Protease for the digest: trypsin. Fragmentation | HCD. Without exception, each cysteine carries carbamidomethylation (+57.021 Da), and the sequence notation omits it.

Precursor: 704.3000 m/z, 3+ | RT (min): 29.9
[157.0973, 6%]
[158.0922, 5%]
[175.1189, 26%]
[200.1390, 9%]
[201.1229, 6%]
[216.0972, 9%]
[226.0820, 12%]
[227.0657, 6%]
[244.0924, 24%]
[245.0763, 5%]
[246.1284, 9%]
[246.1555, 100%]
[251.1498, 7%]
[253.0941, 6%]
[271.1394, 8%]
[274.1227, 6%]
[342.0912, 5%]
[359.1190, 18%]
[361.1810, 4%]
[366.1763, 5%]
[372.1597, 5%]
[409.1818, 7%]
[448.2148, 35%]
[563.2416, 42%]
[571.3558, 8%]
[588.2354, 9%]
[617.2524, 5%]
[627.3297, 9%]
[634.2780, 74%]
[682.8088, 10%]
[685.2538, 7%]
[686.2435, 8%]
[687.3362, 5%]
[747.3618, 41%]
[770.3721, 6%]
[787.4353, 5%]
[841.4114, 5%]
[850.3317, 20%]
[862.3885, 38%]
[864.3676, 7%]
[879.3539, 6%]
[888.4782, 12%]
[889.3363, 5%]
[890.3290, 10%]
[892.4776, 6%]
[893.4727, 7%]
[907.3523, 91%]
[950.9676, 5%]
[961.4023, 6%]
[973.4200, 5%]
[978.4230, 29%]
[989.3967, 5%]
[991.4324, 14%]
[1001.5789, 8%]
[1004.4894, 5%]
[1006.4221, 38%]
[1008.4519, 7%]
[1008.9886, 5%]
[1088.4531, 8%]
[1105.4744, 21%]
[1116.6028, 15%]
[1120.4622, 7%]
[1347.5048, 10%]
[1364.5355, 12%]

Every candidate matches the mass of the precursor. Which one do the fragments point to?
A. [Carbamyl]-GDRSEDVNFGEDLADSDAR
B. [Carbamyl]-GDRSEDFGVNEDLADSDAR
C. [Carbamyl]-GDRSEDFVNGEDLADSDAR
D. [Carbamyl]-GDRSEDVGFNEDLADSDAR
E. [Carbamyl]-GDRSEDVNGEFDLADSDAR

Best fit: B
Series b and y, matched ions: 13 for A, 17 for B, 14 for C, 15 for D and 11 for E.

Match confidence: 99%
Fragment assignments: 246.16: y2, 907.35: b8, 634.28: y6, 563.24: y5, 747.36: y7, 862.39: y8, 1006.42: b9, 448.21: y4, 978.42: a9, 175.12: y1, 244.09: NE internal, 1105.47: y10, 850.33: b7, 359.12: NED internal, 991.43: y9, 226.08: NE-H2O internal, 1364.54: b12, 1347.50: b12-NH3, 890.33: b8-NH3, 588.24: b5, 216.10: y4-NH3(2+), 1088.45: y10-NH3, 271.14: GVN internal, 685.25: b6-H2O, 1120.46: b10, 227.07: ED-H2O internal, 157.10: GV internal, 879.35: a8, 889.34: b8-H2O, 158.09: y1-NH3, 372.16: b3, 617.25: y6-NH3, 973.42: y9-H2O, 989.40: b9-NH3, 245.08: ED internal, 361.18: y3